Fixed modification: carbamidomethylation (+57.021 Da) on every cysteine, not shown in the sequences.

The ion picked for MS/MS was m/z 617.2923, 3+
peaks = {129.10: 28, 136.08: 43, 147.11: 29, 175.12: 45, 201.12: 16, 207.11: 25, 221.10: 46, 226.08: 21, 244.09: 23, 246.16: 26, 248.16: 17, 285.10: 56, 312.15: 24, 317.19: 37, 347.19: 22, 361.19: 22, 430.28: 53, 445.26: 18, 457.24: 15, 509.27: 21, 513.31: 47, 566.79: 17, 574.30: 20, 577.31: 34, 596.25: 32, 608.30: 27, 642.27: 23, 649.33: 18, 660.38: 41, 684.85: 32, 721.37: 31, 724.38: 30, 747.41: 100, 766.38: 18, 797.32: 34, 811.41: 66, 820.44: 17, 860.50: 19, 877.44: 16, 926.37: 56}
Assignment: M(ox)HPVDSNELSFM(ox)LAAR, probability 99%
PTMs: oxidation on M1 and oxidation on M12 | Monoisotopic mass: 1848.8499 Da | Precursor error: +2.8 ppm | Explained intensity: 61% | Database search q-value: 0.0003
Fragment assignments: 747.41 = y7-CH4SO | 811.41 = y7 | 285.10 = b2 | 926.37 = b8 | 430.28 = y4 | 513.31 = y5-CH4SO | 221.10 = b2-CH4SO | 175.12 = y1 | 660.38 = y6-CH4SO | 317.19 = y3 | 577.31 = y5 | 797.32 = b7 | 596.25 = b5 | 724.38 = y6 | 246.16 = y2 | 312.15 = internal PVD | 642.27 = internal PVDSNE | 860.50 = y8-CH4SO

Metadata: Peptides were generated by digestion with trypsin. Instrument: Q Exactive, HCD.